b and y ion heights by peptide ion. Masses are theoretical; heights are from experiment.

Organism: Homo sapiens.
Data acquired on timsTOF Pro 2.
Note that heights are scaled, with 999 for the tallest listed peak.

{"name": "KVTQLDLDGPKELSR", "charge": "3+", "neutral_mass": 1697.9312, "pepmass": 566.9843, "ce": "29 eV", "mzs": [316.69, 343.20, 365.22, 393.73, 451.24, 457.25, 504.28, 507.78, 565.30, 621.84, 632.37, 685.39, 719.40, 729.43, 736.39, 785.93, 786.45, 798.47, 901.47, 913.50, 1014.56, 1129.58], "intensities": [390, 745, 813, 847, 372, 169, 677, 898, 169, 728, 711, 186, 999, 508, 626, 356, 847, 440, 254, 779, 220, 203], "label": ["y5++", "b6++", "y6++", "y7++", "y8++", "b8++", "y4", "y9++", "y10++", "y11++", "y5", "b6", "b13++", "y6", "y13++", "y14++", "y7", "b7", "y8", "b8", "y9", "y10"]}

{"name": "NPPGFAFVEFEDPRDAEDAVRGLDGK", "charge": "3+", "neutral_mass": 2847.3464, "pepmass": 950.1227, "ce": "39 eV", "mzs": [309.16, 366.18, 465.75, 513.25, 565.79, 584.28, 744.44, 749.88, 802.38, 807.40, 815.47, 945.45, 959.46, 1009.97, 1017.45, 1059.51, 1106.53, 1130.58, 1133.04, 1168.56, 1242.10, 1270.61, 1319.13, 1323.12, 1350.60, 1351.63, 1498.76], "intensities": [453, 92, 462, 109, 907, 109, 109, 999, 445, 378, 361, 588, 185, 336, 193, 437, 84, 92, 277, 764, 411, 470, 520, 92, 218, 109, 101], "label": ["b3", "b4", "y9++", "b5", "y11++", "b6", "y7", "y14++", "b14++", "y15++", "y8", "y17++", "b9", "y18++", "b18++", "y19++", "b10", "y11", "y20++", "y21++", "y22++", "y23++", "y24++", "b24++", "b12", "b25++", "y14"]}

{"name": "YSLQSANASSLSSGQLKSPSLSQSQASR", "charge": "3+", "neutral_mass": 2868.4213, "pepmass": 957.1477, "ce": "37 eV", "mzs": [492.25, 530.77, 579.28, 638.34, 650.31, 676.34, 694.88, 763.37, 764.36, 830.93, 835.39, 874.45, 876.45, 905.45, 922.43, 974.51, 1018.02, 1053.54, 1054.04, 1060.54, 1110.56, 1122.54, 1146.08, 1147.57, 1189.60, 1209.57, 1253.63, 1275.67, 1310.17, 1353.69], "intensities": [362, 470, 578, 392, 245, 98, 431, 206, 98, 548, 382, 999, 196, 108, 127, 470, 206, 901, 558, 215, 509, 166, 245, 411, 519, 235, 441, 98, 98, 353], "label": ["b4", "y10++", "b5", "y12++", "b6", "y6", "y13++", "y7", "b7", "y16++", "b8", "y17++", "y8", "b18++", "b9", "y19++", "y20++", "y21++", "b21++", "y10", "y22++", "b11", "y23++", "y11", "y24++", "b12", "y25++", "y12", "y26++", "y27++"]}

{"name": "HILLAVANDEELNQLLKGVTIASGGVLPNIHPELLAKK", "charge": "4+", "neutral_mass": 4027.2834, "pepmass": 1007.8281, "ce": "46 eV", "mzs": [251.15, 275.21, 359.73, 364.23, 477.32, 524.83, 538.79, 548.36, 572.41, 630.38, 647.42, 686.92, 718.46, 793.47, 798.51, 832.50, 836.99, 893.99, 935.57, 947.53, 1048.65, 1121.67, 1143.15, 1178.67, 1259.75, 1318.70, 1328.74, 1355.80, 1476.87, 1490.83, 1585.94], "intensities": [605, 171, 776, 552, 526, 158, 670, 670, 131, 999, 263, 302, 552, 605, 315, 868, 315, 342, 447, 513, 131, 868, 315, 434, 302, 145, 302, 158, 565, 131, 131], "label": ["b2", "y2", "b7++", "b3", "b4", "y9++", "b10++", "b5", "y5", "y11++", "b6", "y12++", "b7", "y15++", "y7", "b8", "y16++", "b16++", "y8", "b9", "y9", "y22++", "b21++", "b22++", "y11", "b12", "b26++", "y26++", "y28++", "b29++", "y15"]}

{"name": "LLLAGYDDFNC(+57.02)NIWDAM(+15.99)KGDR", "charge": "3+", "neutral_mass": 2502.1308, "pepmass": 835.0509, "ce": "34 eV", "mzs": [340.26, 347.17, 411.30, 475.26, 693.33, 808.36, 821.86, 879.37, 936.89, 994.44, 1018.42, 1046.93, 1082.45, 1138.99], "intensities": [726, 363, 610, 467, 376, 480, 376, 753, 480, 130, 195, 999, 337, 558], "label": ["b3", "y6++", "b4", "y4", "y6", "y7", "y13++", "y14++", "y15++", "y8", "y16++", "y17++", "y18++", "y19++"]}

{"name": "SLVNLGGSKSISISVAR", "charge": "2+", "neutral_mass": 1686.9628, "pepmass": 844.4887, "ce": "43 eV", "mzs": [300.19, 414.23, 432.26, 527.32, 545.34, 584.34, 632.37, 641.36, 745.46, 832.49, 856.49, 943.52, 960.58, 1047.62, 1056.60, 1104.64, 1143.64, 1161.66, 1274.74, 1388.79], "intensities": [371, 587, 494, 999, 628, 247, 690, 556, 103, 443, 546, 505, 319, 113, 299, 598, 227, 608, 566, 103], "label": ["b3", "b4", "y4", "b5", "y5", "b6", "y6", "b7", "y7", "y8", "b9", "b10", "y9", "y10", "b11", "y11", "b12", "y12", "y13", "y14"]}

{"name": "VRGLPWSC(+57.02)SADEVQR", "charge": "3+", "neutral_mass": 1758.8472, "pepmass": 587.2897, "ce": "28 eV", "mzs": [256.18, 262.17, 355.21, 398.73, 402.25, 402.70, 426.28, 482.71, 523.34, 531.29, 646.32, 667.79, 709.41, 717.35, 796.45, 804.38, 964.42, 1043.51, 1051.45, 1229.57, 1358.62], "intensities": [134, 962, 268, 999, 305, 609, 889, 573, 134, 646, 621, 536, 975, 670, 962, 853, 134, 585, 439, 366, 134], "label": ["b2", "b5++", "b6++", "b7++", "y3", "y7++", "b4", "y8++", "b5", "y4", "y5", "y11++", "b6", "y6", "b7", "y7", "y8", "b9", "y9", "b11", "b12"]}

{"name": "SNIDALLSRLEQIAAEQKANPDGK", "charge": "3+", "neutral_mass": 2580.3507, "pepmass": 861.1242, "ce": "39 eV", "mzs": [204.13, 315.17, 319.16, 416.21, 430.19, 493.75, 501.23, 529.27, 530.26, 564.79, 601.29, 606.83, 614.31, 621.33, 670.86, 685.36, 727.40, 727.40, 729.39, 762.92, 806.42, 814.43, 857.45, 862.96, 927.99, 984.53, 986.49, 1026.56, 1041.07, 1057.53, 1076.59, 1083.58, 1083.62, 1128.56, 1132.11, 1134.10, 1189.62, 1190.65, 1212.66, 1218.13, 1340.72, 1369.71, 1453.80, 1524.84], "intensities": [577, 619, 661, 732, 141, 535, 394, 999, 563, 169, 366, 155, 295, 310, 577, 929, 324, 591, 310, 535, 310, 535, 338, 563, 295, 591, 478, 324, 971, 141, 155, 520, 661, 535, 352, 718, 774, 661, 141, 549, 310, 155, 141, 141], "label": ["y2", "b3", "y3", "y4", "b4", "y9++", "b5", "y10++", "y5", "y11++", "y6", "b11++", "b6", "y12++", "b12++", "y13++", "b7", "b13++", "y7", "b14++", "y15++", "b8", "y8", "b16++", "y17++", "y18++", "y9", "b19++", "y19++", "y10", "y20++", "b20++", "b10", "y11", "b21++", "y21++", "b22++", "y22++", "b11", "b23++", "b12", "y13", "b13", "b14"]}